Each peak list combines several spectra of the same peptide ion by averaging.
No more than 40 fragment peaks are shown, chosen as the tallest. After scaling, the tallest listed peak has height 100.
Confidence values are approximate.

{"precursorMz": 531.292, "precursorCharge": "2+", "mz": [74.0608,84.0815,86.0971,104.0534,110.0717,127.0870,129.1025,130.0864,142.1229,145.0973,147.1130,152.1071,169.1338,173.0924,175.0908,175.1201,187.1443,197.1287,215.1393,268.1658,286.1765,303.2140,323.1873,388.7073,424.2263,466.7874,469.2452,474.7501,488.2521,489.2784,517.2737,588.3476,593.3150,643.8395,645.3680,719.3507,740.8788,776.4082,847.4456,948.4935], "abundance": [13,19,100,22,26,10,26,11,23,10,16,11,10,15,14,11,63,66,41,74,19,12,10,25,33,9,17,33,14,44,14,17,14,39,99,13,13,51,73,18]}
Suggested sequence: LTAMGVGERK
How sure: very strong
Modifications: none
Theoretical neutral mass: 1060.5699 Da
Bonds covered: 8 of 9
Protein match: Leucine--tRNA ligase (leuS, P07813)
Taxon: Escherichia coli
Peak annotations: 74.06 (Imm-T), 84.08 (Imm-K-NH3), 86.10 (Imm-L/I), 104.05 (Imm-M), 129.10 (y_1-H2O+), 130.09 (y_1-NH3+), 145.10 (TA-CO internal), 147.11 (y_1+), 173.09 (TA internal), 187.14 (a_2+), 197.13 (b_2-H2O+), 215.14 (b_2+), 268.17 (b_3-H2O+), 286.18 (b_3+), 303.21 (y_2+), 323.19 (y_6++), 388.71 (y_7++), 424.23 (y_8++), 474.75 (y_9++), 489.28 (y_4+), 588.35 (y_5+), 645.37 (y_6+), 776.41 (y_7+), 847.45 (y_8+), 948.49 (y_9+)

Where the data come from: Sample origin: Escherichia coli. Fragmented by HCD.